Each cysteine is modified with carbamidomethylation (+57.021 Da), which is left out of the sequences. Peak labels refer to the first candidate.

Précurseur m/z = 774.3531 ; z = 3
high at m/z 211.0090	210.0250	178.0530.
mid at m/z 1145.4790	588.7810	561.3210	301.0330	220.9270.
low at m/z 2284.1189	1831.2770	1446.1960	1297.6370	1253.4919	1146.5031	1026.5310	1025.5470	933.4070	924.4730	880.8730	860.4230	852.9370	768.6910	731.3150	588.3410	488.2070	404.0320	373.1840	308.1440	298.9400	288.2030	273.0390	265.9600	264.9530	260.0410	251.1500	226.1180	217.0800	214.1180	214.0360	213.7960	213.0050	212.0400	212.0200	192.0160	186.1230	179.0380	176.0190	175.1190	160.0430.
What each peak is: y1 175.1190, y2 288.2030, y4 561.3210, y7 860.4230, y9^2+ 588.7810, b3 373.1840, b4 488.2070, b8 933.4070, b10 1145.4790, b12^2+ 731.3150, b15^2+ 880.8730, parent-17^3+ 768.6910
Best hit: RSEDIMSNPDCRPSDLCLR, 0.90
Elemental formula: C91H153N31O34S3
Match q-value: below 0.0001

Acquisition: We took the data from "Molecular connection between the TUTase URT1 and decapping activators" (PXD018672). This sample is of Arabidopsis thaliana origin. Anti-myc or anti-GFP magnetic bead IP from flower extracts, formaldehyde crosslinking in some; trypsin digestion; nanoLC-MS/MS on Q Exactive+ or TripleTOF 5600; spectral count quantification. Cleaved with trypsin.